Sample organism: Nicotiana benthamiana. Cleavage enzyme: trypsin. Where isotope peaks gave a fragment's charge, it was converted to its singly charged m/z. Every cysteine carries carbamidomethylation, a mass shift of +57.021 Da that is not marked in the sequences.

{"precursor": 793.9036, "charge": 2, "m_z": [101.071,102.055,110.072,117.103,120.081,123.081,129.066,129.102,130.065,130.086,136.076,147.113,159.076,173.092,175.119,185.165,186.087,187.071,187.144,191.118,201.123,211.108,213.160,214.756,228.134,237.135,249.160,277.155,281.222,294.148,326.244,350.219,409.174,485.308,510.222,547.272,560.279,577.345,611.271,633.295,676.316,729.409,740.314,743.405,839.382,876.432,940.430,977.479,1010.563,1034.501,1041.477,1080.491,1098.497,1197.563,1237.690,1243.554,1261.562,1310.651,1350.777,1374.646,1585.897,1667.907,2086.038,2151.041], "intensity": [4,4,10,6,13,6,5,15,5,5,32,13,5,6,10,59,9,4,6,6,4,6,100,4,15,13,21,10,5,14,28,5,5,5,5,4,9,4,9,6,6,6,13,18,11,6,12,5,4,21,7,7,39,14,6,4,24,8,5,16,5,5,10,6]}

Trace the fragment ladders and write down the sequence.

With m/z 793.9036 and charge 2+, the precursor has a neutral mass of 1585.793 Da.

y series read C-terminus first; origin at water plus a proton (19.018):
y1 147.113: +128.095 = K
y2 294.148: +147.035 = M(+15.99)
y3 409.174: +115.026 = D
y4 510.222: +101.048 = T
y5 611.271: +101.049 = T
y6 740.314: +129.043 = E
y7 839.382: +99.068 = V
y8 940.430: +101.048 = T
y9 1041.477: +101.047 = T
y10 1098.497: +57.020 = G
y11 1261.562: +163.065 = Y
y12 1374.646: +113.084 = L/I
Spacing between the final y ion and MH+: 212.15 = a gap that could be L/I + V

Beginning at a proton (1.007), read the b ions from the N-terminus:
b2 213.160: +212.153 = a gap that could be L/I + V
b3 326.244: +113.084 = L/I

Together the steps give <gap 212.153>LYGTTVETTDM(ox)K, with each open stretch written as its mass. Read L as L or I.

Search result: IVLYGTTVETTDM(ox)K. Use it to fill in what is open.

212.153 = IV (calculated 212.152)
The whole peptide comes to 1585.791 Da, against 1585.793 measured.

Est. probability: 99%
Fragment annotation: 102.055: Imm-E, 129.102: y(1)-H2O, 130.086: y(1)-NH3, 136.076: Imm-Y, 147.113: y(1), 159.076: internal-GT, 185.165: a(2), 201.123: internal-TV, 213.160: b(2), 249.160: internal-LY-CO, 277.155: internal-LY, 294.148: y(2), 326.244: b(3), 409.174: y(3), 510.222: y(4), 547.272: y(5)-CH4SO, 611.271: y(5), 676.316: y(6)-CH4SO, 740.314: y(6), 839.382: y(7), 876.432: y(8)-CH4SO, 940.430: y(8), 977.479: y(9)-CH4SO, 1034.501: y(10)-CH4SO, 1041.477: y(9), 1080.491: y(10)-H2O, 1098.497: y(10), 1197.563: y(11)-CH4SO, 1243.554: y(11)-H2O, 1261.562: y(11), 1310.651: y(12)-CH4SO, 1374.646: y(12)